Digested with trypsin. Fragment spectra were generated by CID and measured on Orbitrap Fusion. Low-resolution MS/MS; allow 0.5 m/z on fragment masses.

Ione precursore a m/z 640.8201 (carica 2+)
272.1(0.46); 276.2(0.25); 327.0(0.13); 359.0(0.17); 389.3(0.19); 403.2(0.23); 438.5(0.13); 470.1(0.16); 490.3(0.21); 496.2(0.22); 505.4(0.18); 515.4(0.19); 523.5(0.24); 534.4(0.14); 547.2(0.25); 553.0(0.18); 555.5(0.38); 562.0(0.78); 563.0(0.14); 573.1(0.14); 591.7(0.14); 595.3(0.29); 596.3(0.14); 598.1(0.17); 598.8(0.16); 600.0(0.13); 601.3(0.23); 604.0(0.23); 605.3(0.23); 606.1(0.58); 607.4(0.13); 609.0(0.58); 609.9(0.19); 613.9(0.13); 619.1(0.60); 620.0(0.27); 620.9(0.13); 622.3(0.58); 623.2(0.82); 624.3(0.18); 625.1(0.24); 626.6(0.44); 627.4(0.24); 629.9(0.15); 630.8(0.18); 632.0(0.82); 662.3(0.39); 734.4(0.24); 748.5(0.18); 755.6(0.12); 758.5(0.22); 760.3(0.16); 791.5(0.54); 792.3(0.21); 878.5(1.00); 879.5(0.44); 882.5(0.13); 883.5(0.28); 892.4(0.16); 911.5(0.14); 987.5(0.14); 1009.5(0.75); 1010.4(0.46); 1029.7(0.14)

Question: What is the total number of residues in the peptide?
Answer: Its length is 12 residues.

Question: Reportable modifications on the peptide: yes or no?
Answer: No modifications to list.

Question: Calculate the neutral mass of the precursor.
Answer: Computed: 1279.626 Da. Method: (m/z − 1.00728) × 2.

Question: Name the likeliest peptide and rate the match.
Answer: SAIMSEDGTITR
Probability correct: 99%
Other contenders: none

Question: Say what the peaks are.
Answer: 276.2: y2, 389.3: y3, 547.2: y5, 662.3: y6, 791.5: y7, 878.5: y8, 1009.5: y9, 505.4: y9^2, 562.0: y10^2, 272.1: b3, 403.2: b4, 619.1: b6, 734.4: b7, 892.4: b9, 601.3: b6-H2O, 987.5: b10-H2O, 490.3: y4 or b5, 632.0: parent-H2O^2, 620.0: b6 M+1, 792.3: y7 M+1, 879.5: y8 M+1, 1010.4: y9 M+1

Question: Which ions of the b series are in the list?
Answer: b3, b4, b6, b7 and b9.

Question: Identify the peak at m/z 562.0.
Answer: The identity of the m/z 562.0 peak is y10^2: the last 10 residues (IMSEDGTITR), charge 2+.

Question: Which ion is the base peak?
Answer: m/z 878.5 is y8: the last 8 residues (SEDGTITR), charge 1+.